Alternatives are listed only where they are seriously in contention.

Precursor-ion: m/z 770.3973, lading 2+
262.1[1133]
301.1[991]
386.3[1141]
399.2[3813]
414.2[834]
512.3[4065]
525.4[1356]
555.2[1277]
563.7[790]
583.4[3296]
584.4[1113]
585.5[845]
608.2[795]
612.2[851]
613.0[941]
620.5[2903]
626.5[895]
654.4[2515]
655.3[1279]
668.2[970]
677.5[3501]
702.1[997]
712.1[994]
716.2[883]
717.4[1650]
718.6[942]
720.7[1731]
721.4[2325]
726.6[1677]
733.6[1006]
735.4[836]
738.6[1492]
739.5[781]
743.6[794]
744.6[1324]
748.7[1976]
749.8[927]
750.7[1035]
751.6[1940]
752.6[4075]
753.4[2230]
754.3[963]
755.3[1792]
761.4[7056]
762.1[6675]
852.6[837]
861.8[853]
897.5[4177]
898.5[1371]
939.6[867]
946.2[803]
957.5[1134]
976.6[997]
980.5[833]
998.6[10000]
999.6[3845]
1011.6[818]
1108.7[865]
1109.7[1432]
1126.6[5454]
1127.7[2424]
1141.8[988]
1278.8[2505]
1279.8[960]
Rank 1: VSNLQTENAALHSR 0.99
Modifications: none | Chemical formula: C63H106N22O23 | Theoretical neutral mass: 1538.7801 Da | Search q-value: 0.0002 | Taxon: Chlamydomonas reinhardtii | Observed mass: 1538.780 Da | Order not shown by the fragments: V1-S2, E7-N8, S13-R14
Fragment matches: y9 = 998.6 | parent-H2O++ = 761.4 | y10 = 1126.6 | y8 = 897.5 | y4 = 512.3 | y9 M+1 = 999.6 | y3 = 399.2 | y12++ = 677.5 | y5 = 583.4 | y11++ = 620.5 | y6 = 654.4 | b12 = 1278.8 | y10 M+1 = 1127.7 | y8 M+1 = 898.5 | b5-NH3 = 525.4 | y6 M+1 = 655.3 | a4 = 386.3 | b9 = 957.5 | y2 = 262.1 | y5 M+1 = 584.4 | b3 = 301.1 | b11 = 1141.8 | b12 M+1 = 1279.8 | b4 = 414.2 | y9-H2O = 980.5 | b10-NH3 = 1011.6 | y10++ = 563.7

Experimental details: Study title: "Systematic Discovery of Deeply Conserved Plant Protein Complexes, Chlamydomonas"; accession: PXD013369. The material is from Chlamydomonas reinhardtii. Experimental condition: run type: fraction series; strain: UTEX 2337 (cell wall-less); material: whole cells; extract: nuclear extract (CelLytic PN kit); method: size exclusion fractionation (BioSep-SEC-s4000), Orbitrap Fusion; fraction: 27. Proteolytic enzyme: trypsin. The fragment scans are low resolution (about ±0.5 m/z).